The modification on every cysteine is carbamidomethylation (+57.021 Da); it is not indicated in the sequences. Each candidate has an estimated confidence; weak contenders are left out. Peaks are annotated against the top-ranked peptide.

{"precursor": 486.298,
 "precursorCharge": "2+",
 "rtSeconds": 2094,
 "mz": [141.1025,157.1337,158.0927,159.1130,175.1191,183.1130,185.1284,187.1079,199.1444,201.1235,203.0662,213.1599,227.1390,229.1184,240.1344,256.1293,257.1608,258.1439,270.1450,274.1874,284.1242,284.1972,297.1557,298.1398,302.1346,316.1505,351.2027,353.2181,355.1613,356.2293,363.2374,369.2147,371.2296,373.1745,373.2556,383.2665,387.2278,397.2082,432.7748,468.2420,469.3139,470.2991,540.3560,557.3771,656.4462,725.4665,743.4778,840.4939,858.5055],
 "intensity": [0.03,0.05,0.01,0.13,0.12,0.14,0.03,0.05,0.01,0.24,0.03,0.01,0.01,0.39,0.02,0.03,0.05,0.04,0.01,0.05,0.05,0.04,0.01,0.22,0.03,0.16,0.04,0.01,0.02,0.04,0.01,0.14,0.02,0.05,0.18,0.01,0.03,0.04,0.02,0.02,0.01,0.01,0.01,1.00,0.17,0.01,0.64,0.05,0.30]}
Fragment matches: 557.3771 -> y5; 743.4778 -> y7; 229.1184 -> b2; 858.5055 -> y8; 201.1235 -> a2; 298.1398 -> b3-H2O; 373.2556 -> y3; 656.4462 -> y6; 316.1505 -> b3; 159.1130 -> internal SV-CO; 175.1191 -> y1; 187.1079 -> internal SV; 274.1874 -> y2; 257.1608 -> y2-NH3; 840.4939 -> y8-H2O; 157.1337 -> internal AI-CO; 284.1242 -> internal DSV-H2O; 373.1745 -> internal DSVA; 397.2082 -> b4-H2O; 258.1439 -> internal SVA; 284.1972 -> internal VAI; 356.2293 -> y3-NH3; 302.1346 -> internal DSV; 185.1284 -> internal AI; 203.0662 -> internal DS; 371.2296 -> internal SVAI; 240.1344 -> internal SVA-H2O; 468.2420 -> b5-H2O; 363.2374 -> y7-H2O++; 199.1444 -> internal VV; 725.4665 -> y7-H2O; 383.2665 -> internal VAIV; 158.0927 -> y1-NH3; 540.3560 -> y5-NH3; 469.3139 -> y4-NH3; 213.1599 -> internal IV
Possible peptides: {"LDSVAIVVR": "99%"}
PTMs: none
Calculated mass: 970.5811 Da
Explained intensity: 89%
Neutral mass: 970.581 Da

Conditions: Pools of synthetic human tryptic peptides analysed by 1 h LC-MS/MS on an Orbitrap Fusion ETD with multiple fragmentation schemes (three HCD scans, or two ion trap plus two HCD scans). For these spectra the fragmentation method was HCD. No biological sample was used; the peptides were synthesised.